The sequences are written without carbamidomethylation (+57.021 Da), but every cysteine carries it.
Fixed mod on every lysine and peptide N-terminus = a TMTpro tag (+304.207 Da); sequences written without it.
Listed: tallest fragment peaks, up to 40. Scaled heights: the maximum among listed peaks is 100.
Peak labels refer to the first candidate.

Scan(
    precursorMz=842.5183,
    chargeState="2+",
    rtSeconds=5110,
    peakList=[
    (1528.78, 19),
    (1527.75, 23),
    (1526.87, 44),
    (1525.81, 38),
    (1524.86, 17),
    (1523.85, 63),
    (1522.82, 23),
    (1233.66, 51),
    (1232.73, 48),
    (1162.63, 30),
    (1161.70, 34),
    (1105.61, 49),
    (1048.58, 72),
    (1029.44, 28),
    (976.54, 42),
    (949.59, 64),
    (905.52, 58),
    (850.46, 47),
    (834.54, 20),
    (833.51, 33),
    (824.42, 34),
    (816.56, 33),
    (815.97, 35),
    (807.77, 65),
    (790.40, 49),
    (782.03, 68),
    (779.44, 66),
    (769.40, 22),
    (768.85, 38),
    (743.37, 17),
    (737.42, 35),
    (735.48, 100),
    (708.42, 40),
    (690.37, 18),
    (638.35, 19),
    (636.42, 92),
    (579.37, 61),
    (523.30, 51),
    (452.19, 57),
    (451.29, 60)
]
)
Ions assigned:
y1 +K 451.29
y3 +GA 579.37
y4 +E 708.42
y5 +A 779.44
y6 +A 850.46
y7 +V 949.59
y8 +V 1048.58
y9 +I 1161.70
y10 +A 1232.73
b2 +FA 523.30
b3 +I 636.42
b4 +V 735.48
b6 +VA 905.52
b7 +A 976.54
b8 +E 1105.61
b10 +GA 1233.66
y4-H2O 690.37
p-H2O++ 833.51
Rank 1: FAIVVAAEGAK
Confidence in the match: near certain
Theoretical neutral mass: 1683.0216 Da; Intensity explained: 56%; Backbone bonds with an ion: 9 of 10; Protein's organism: Streptomyces formicae; Neutral mass: 1683.022 Da; Residues whose order the peaks leave open: G9-A10

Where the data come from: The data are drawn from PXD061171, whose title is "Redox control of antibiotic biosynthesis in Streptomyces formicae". Sample organism: Streptomyces formicae. Recorded for this sample: material: whole-cell biomass; medium: SFM agar; time: 5 days growth. The digestion used trypsin. The spectra come from Orbitrap Eclipse, and fragmentation was by CID. Fragments were measured at unit resolution, so match them within 0.5 m/z.